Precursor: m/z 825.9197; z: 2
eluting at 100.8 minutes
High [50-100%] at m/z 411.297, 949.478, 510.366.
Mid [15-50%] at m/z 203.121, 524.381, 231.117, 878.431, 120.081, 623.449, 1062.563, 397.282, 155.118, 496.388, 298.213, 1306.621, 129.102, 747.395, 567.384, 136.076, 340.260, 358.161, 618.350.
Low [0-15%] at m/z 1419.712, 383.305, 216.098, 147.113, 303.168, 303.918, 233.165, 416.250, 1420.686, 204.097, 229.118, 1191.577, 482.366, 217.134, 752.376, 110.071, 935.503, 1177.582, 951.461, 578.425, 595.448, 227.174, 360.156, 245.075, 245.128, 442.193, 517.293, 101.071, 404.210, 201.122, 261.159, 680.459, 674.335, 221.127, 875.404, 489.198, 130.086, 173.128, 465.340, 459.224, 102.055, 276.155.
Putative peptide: VMLDELAMETLQEK picked at isotope +1 (prob. 90%)
Formula: C70H120N16O25S2 | Matched intensity: 37% | Observed mass: 1649.825 Da (M+1 peak)
Marked peaks: y1+ = 147.11, y2+ = 276.16, y3+ = 404.21, y4+ = 517.29, y5+ = 618.35, y6+ = 747.40, y7+ = 878.43, y8+ = 949.48, y9+ = 1062.56, y10+ = 1191.58, y11+ = 1306.62, y12+ = 1419.71, b2+ = 231.12, b4+ = 459.22, y1-H2O+ = 129.10, y1-NH3+ = 130.09, a2+ = 203.12, int(LDE) = 358.16, Q immonium = 101.07, E immonium = 102.06

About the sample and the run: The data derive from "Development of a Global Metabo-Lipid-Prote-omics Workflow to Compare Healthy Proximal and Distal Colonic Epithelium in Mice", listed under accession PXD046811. Sample from Mus musculus. Experimental condition: genotype: wild type; health: healthy. The digestion used trypsin. Instrument: Q Exactive HF-X; fragmentation: HCD.